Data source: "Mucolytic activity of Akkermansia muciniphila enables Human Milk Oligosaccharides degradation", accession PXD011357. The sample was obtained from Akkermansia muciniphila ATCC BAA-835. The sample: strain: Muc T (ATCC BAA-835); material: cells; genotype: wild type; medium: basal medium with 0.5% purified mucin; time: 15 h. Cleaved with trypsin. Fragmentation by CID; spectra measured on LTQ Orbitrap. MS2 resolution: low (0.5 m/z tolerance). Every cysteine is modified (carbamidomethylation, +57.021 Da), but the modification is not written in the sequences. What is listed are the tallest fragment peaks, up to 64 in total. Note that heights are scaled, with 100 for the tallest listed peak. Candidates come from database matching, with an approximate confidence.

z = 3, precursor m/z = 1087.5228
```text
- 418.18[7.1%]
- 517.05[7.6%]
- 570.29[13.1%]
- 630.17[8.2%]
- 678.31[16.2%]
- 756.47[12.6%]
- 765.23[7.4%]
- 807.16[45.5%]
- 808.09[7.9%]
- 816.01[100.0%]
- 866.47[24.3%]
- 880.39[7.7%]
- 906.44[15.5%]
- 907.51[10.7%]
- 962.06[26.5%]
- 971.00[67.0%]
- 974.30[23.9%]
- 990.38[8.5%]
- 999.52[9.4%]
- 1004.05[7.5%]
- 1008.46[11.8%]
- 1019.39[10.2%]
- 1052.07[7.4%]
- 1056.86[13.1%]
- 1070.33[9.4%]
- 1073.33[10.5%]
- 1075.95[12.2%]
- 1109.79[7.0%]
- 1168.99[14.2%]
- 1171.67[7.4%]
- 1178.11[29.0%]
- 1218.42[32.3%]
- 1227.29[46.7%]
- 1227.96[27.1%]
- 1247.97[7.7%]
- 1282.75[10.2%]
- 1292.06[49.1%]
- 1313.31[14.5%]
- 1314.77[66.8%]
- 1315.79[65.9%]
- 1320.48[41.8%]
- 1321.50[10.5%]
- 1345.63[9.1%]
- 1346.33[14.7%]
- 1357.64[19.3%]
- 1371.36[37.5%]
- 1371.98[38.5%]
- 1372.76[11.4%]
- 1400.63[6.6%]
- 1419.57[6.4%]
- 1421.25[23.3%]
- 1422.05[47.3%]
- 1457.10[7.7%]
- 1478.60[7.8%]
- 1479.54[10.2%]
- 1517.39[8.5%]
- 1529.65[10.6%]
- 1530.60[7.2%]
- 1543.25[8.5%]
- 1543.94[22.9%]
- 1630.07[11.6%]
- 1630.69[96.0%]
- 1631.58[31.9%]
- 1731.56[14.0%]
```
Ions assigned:
- y3 +NER, 418.18
- y5 +ME, 678.31
- y6 +E, 807.16
- y7 +V, 906.44
- y8 +L, 1019.39
- y11 +GDE, 1320.48
- y12 +V, 1419.57
- y14 +PN, 1630.69
- y15 +T, 1731.56
- y15++, 866.47
- y17++ +SE, 974.30
- y22++, 1247.97
- y24++ +PV, 1346.33
- y28++, 1517.39
- b6, 570.29
- b10, 1008.46
- b14, 1400.63
- b15 +E, 1529.65
- b15++, 765.23
- b16++ +T, 816.01
- b19++ +PNV, 971.00
- b20++ +G, 999.52
- b21++ +D, 1056.86
- b23++ +EL, 1178.11
- b24++ +V, 1227.29
- b25++ +E, 1292.06
- b26++ +M, 1357.64
- b27++ +E, 1422.05
- b29++ +NE, 1543.94
- b15-H2O++, 756.47
- b19-H2O++, 962.06
- b23-H2O++, 1168.99
- b10-H2O or b20-H2O++, 990.38
- b28++ or y27-H2O++, 1479.54
- y6 iso1, 808.09
- y7 iso1, 907.51
- y11 iso1, 1321.50
- b15 iso1, 1530.60
- y14 iso1, 1631.58
Top hit: KVGPGMPVEITGFSETPNVGDELVEMENER
ID confidence: 0.99
Not ruled out: none close
Modified residues: none; Chemical formula: C139H222N36O50S2; Calculated mass: 3259.5377 Da; Precursor error: +2.7 ppm; Bonds covered: 19 of 29; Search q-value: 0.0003; From protein: Translation initiation factor IF-2 (infB, B2UQQ3); Species: Akkermansia muciniphila